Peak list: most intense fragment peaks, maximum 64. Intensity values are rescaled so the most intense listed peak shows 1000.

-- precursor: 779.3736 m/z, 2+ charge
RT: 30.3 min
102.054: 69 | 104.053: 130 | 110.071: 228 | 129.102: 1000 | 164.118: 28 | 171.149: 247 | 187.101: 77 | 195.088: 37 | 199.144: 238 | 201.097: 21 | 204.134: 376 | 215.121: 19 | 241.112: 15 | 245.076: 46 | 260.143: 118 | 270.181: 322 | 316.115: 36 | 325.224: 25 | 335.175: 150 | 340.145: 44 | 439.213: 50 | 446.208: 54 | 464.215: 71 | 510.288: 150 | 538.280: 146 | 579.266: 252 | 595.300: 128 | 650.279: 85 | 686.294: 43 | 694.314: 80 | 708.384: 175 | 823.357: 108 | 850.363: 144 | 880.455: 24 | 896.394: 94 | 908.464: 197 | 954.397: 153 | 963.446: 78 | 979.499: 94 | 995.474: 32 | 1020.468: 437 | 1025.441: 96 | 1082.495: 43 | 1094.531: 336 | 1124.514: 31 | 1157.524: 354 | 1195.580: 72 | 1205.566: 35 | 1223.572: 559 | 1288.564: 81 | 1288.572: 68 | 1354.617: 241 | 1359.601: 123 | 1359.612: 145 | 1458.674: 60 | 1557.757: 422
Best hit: VVAMHGLAEADEMKG
Match probability: 99%
Not ruled out: none
Mods: none | Chemical formula: C65H108N18O22S2 | Error: -0.0 ppm | Matched intensity: 70% | Cleavages seen: 12 of 14 | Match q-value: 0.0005 | Protein match: Vitellogenin (EOD39_13742, A0A662YPA3) | Location: 1000-1014 | Neutral mass: 1556.733 Da | Order not fixed by the main ion series: A8-E9, K14-G15
Peak assignments: 102.05 immonium E | 104.05 immonium M | 110.07 immonium H | 171.15 a2 | 195.09 HG internal | 199.14 b2 | 204.13 y2 | 245.08 DE internal | 260.14 MK internal | 270.18 b3 | 316.12 EAD internal | 335.18 y3 | 340.15 AMH internal | 439.21 VAMH internal | 446.21 y4-H2O | 464.22 y4 | 510.29 a5 | 538.28 b5 | 579.27 y11²⁺ | 595.30 b6 | 650.28 y6 | 708.38 b7 | 850.36 y8 | 908.46 b9 | 963.45 y9 | 979.50 b10 | 1020.47 y10 | 1094.53 b11 | 1157.52 y11 | 1195.58 a12 | 1205.57 b12-H2O | 1223.57 b12 | 1288.56 y12 | 1354.62 b13 | 1359.60 y13 | 1458.67 y14

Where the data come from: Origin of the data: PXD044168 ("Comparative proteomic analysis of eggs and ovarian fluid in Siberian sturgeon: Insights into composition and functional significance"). Species sampled: Acipenser baerii. Cleaved with trypsin. Recorded on Orbitrap Exploris 480.